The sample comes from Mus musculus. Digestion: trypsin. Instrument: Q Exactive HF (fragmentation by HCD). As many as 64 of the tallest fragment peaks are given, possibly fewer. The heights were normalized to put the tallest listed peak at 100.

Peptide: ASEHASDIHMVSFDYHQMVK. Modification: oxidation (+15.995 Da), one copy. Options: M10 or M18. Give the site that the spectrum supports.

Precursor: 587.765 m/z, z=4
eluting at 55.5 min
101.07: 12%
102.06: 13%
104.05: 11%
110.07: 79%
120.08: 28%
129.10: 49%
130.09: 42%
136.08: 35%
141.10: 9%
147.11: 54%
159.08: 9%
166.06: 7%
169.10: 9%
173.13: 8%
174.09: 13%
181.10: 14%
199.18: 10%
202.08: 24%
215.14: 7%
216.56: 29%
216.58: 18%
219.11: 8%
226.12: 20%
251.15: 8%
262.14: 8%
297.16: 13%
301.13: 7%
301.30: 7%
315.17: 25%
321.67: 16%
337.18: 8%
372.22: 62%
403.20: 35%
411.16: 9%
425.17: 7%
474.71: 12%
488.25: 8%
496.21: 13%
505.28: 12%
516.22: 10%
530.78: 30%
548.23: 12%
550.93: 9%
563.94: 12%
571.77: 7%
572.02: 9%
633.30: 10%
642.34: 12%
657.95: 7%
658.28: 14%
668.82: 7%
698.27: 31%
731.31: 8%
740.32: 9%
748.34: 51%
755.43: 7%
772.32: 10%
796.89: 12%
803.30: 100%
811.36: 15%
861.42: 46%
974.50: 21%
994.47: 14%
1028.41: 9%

M10 carries the modification: ASEHASDIHM[Oxidation]VSFDYHQMVK. The signal assigned to y(5)++ at 321.67, y(6)++ at 403.20 and y(4) at 505.28 is compatible with M10 and not with M18.

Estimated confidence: very strong, 99%
Fragment ions:
imm H 110.07
y(1) 147.11
y(1)-H2O 129.10
y(1)-NH3 130.09
y(6)++ 403.20
imm Y 136.08
b(7) 698.27
imm F 120.08
y(5)++ 321.67
b(8) 811.36
b(17)+++ 13C 658.28
b(5) 496.21
imm E 102.06
y(4) 505.28
b(9)++ 474.71
y(5) 642.34
b(10)++ 548.23
imm Q 101.07
imm M 104.05
b(14)++ 772.32
prec-CH4SO++++ 13C 572.02
y(13)+++ 550.93
int HASD 411.16
b(2) 159.08
y(4)-NH3 488.25
b(17)+++ 657.95
b(4) 425.17
prec-CH4SO++++ 571.77